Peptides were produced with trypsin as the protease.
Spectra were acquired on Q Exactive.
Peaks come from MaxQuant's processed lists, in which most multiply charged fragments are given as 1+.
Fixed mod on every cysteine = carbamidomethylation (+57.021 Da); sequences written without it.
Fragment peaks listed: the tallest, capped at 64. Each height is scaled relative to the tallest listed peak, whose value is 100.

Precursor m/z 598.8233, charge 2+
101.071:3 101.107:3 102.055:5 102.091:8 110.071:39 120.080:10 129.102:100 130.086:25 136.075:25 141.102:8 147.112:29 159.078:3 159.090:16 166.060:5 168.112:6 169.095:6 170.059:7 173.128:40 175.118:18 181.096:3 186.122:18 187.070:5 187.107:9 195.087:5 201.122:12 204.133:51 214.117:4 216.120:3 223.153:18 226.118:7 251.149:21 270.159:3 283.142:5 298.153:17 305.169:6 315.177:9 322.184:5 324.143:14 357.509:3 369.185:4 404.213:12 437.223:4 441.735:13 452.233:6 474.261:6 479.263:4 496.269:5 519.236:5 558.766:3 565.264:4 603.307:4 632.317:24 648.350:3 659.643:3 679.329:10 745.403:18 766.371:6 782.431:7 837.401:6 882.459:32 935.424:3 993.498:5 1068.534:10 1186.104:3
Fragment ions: y1 +K = 147.112 | y2 +G = 204.133 | y4 +AE = 404.213 | y5 +D = 519.236 | y6 +I = 632.317 | y7 +I = 745.403 | y8 +H = 882.459 | y8 2+ = 441.735 | y9 +W = 1068.534 | b2 +KW = 315.177 | b3 +H = 452.233 | b8 = 993.498 | y1-H2O = 129.102 | y1-NH3 = 130.086 | y2-H2O = 186.122 | y2-NH3 = 187.107 | b2-NH3 = 298.153 | a1 = 101.107 | int(DA) = 187.070 | int(HI-CO) = 223.153 | int(HI) = 251.149 | int(WH) = 324.143 | int(WHI) = 437.223 | E immonium = 102.055 | H immonium = 110.071 | W immonium = 159.090
Top candidate: KWHIIDAEGK
Probability: 0.99
Chemical formula: C55H85N15O15
Precursor mass error: -2.4 ppm
Cleavages seen: 8 of 9
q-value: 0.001
Observed mass: 1195.632 Da
Residues whose order the peaks leave open: A7-E8